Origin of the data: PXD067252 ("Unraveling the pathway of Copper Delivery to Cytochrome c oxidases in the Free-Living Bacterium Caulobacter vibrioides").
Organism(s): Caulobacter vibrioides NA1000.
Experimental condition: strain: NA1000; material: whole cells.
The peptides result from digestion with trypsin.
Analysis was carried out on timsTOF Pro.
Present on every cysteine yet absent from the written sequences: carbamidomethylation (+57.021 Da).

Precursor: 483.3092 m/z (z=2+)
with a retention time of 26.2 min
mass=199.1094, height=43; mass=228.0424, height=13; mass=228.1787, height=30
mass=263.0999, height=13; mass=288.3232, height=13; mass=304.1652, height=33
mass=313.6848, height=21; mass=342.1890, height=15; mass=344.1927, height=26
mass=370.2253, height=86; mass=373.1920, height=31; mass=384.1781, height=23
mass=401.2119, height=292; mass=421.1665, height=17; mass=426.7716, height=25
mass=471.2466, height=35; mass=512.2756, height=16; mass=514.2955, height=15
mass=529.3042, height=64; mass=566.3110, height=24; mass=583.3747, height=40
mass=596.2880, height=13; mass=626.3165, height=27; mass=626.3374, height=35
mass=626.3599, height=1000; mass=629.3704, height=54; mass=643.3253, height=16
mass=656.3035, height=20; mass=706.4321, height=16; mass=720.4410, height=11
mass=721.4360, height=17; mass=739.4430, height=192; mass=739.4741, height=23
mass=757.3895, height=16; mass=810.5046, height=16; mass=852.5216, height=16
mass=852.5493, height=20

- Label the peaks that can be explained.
  304.1652 is y2, 401.2119 is y3, 529.3042 is y4, 626.3599 is y5, 313.6848 is y5²⁺, 739.4430 is y6, 370.2253 is y6²⁺, 852.5216 is y7, 426.7716 is y7²⁺, 512.2756 is y4-NH3, 721.4360 is y6-H2O

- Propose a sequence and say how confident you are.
  LLLPKPER
Confidence: almost certain, 99%